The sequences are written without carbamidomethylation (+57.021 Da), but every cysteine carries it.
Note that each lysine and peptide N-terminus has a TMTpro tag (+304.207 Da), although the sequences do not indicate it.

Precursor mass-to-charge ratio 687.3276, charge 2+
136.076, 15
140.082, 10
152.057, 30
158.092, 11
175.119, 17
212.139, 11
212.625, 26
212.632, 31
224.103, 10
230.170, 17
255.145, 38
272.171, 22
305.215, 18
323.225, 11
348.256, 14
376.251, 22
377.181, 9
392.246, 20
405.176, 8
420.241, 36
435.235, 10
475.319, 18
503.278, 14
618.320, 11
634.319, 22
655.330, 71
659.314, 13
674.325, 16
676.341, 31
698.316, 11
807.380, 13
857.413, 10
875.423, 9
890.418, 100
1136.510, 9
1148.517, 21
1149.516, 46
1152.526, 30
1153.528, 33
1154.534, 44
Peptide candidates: {"DM[+15.9949]MPGSYPR": "95%", "DMM[+15.9949]PGSYPR": "5%"}
The doubt is over which residue is modified.
Elemental formula: C52[13C]7H93N13[15N]2O18S2
Monoisotopic mass: 1372.6440 Da
Error: -2.4 ppm
Share of listed intensity explained: 53%
Backbone bonds with an ion: 6 of 8
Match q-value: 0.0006
From protein: NADH dehydrogenase [ubiquinone] 1 beta subcomplex subunit 8, mitochondrial (Ndufb8, B2RYS8)
Location: 35-43
Precursor neutral mass: 1372.641 Da
Stretches of unproven order: P4-S6
Peak annotations (top candidate):
* 175.119 = y1
* 272.171 = y2
* 435.235 = y3
* 676.341 = y6
* 807.380 = y7
* 420.241 = b1
* 698.316 = b3
* 158.092 = y1-NH3
* 255.145 = y2-NH3
* 659.314 = y6-NH3
* 890.418 = y8-CH4SO
* 503.278 = b2-CH4SO
* 634.319 = b3-CH4SO
* 875.423 = b6-CH4SO
* 392.246 = a1
* 655.330 = precursor-CH4SO^2
* 405.176 = internal-PGSY
* 136.076 = imm. Y
* 305.215 = whole tag

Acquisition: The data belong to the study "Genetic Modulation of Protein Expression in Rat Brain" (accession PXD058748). The specimen is from Rattus norvegicus. Conditions of this sample: material: whole brain. The protein sample was treated with trypsin for digestion. For these measurements the instrument was Orbitrap Fusion and fragmentation was done by HCD.